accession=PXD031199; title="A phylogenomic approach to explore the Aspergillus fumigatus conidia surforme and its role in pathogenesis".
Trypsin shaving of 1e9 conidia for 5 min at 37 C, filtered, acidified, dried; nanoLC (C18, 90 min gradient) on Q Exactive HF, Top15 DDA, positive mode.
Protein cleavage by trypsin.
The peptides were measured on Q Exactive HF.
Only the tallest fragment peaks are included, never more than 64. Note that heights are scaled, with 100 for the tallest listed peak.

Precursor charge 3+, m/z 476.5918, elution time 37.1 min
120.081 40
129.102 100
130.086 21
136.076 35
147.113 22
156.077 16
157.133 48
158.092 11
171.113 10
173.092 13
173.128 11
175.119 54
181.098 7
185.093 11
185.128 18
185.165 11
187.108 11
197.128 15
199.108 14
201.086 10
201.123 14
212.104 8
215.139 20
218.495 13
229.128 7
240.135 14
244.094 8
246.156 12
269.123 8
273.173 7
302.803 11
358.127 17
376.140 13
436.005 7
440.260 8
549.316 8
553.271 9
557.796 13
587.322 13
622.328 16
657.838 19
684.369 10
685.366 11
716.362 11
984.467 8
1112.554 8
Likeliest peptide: LAELERENLNAR 0.99
Modified residues: none; Error: +0.5 ppm; Explained intensity: 30%; Cleavages seen: 7 of 11; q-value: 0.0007; Neutral mass: 1426.754 Da; Residues whose order the peaks leave open: L4-R6, N8-N10
Assignments:
| m/z | ion |
|---|---|
| 157.133 | a(2) |
| 158.092 | y(1)-17 |
| 175.119 | y(1) |
| 185.128 | b(2) |
| 229.128 | y(2)-17 |
| 246.156 | y(2) |
| 557.796 | y(9)(2+) |
| 587.322 | y(5) |
| 622.328 | y(10)(2+) |
| 657.838 | y(11)(2+) |
| 716.362 | y(6) |
| 984.467 | y(8)-17 |